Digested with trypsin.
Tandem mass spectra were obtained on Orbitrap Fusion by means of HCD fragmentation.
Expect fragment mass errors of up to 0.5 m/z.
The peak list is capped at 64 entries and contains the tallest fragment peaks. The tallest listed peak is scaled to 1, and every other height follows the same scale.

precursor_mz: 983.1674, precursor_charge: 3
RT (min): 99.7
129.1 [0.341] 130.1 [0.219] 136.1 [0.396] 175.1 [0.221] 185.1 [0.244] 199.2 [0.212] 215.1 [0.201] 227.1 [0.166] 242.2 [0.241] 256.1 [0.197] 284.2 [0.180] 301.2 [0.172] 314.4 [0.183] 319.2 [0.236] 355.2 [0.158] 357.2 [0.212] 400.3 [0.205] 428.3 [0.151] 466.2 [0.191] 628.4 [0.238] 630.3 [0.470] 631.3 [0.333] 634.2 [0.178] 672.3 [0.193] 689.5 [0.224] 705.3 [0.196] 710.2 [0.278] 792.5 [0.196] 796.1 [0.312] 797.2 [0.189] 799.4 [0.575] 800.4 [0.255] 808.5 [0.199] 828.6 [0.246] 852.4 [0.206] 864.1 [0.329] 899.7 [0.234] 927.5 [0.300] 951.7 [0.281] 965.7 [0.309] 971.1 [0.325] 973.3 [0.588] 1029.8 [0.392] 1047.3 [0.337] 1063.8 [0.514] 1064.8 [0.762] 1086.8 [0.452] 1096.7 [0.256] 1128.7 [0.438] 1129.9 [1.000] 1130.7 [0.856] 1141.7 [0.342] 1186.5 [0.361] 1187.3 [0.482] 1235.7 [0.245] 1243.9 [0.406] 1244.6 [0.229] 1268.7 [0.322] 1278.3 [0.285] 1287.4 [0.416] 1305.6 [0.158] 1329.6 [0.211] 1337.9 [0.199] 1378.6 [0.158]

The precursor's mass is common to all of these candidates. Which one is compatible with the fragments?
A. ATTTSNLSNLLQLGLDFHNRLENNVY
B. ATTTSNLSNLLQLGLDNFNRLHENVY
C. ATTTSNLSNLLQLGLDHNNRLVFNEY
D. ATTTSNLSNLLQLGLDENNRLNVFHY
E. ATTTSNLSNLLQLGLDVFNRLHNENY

ATTTSNLSNLLQLGLDENNRLNVFHY, choice D.

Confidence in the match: firm
Explained peaks:
136.1 → imm(Y)
256.1 → b3-H2O
301.2 → y2-H2O
319.2 → y2
357.2 → b4-H2O
466.2 → y3
672.3 → b7-NH3
689.5 → b7
792.5 → y6
796.1 → y13²⁺
852.4 → y14²⁺
973.3 → y16²⁺
1029.8 → y17²⁺
1086.8 → y18²⁺
1129.9 → y19²⁺
1186.5 → y20²⁺
1243.9 → y21²⁺
1278.3 → y22-H2O²⁺
1287.4 → y22²⁺
1305.6 → y10
1337.9 → y23²⁺